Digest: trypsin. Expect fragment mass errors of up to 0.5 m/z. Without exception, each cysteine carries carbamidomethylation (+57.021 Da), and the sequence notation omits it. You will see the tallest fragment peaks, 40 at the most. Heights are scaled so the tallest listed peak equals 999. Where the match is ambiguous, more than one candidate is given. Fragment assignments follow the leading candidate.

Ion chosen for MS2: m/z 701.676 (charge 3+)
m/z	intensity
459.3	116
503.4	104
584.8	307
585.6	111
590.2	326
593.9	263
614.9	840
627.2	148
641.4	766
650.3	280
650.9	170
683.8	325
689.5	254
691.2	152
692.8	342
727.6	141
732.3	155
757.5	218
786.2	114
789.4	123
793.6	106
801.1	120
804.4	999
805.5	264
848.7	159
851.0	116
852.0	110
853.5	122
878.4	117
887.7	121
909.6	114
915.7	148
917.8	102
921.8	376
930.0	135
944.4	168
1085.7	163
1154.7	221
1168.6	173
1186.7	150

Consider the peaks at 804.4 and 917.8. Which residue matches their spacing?
The residue mass of leucine or isoleucine (L/I) is 113.1, which matches the gap of 113.4.

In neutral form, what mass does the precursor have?
2102.006 Da, which is the difference m/z − 1.00728 multiplied by 3.

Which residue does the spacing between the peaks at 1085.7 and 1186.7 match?
Observed difference: 101.0. Matching residue: threonine (T). Residue mass: 101.0.

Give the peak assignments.
y8(2+) 459.3, y4 503.4, b10-18(2+) 584.8, y5 590.2, b10(2+) 593.9, b11-18(2+) 641.4, b12-18(2+) 691.2, b13(2+) 757.5, b7 793.6, b14(2+) 801.1, y7 804.4, y7+i 805.5, b15-18(2+) 848.7, y15(2+) 887.7, y8 917.8, b16(2+) 921.8, y16(2+) 944.4, b9 1085.7, b10-18 1168.6, b10 1186.7

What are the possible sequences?
TDLYKGDYETLVDSIQDK
Match probability: 99%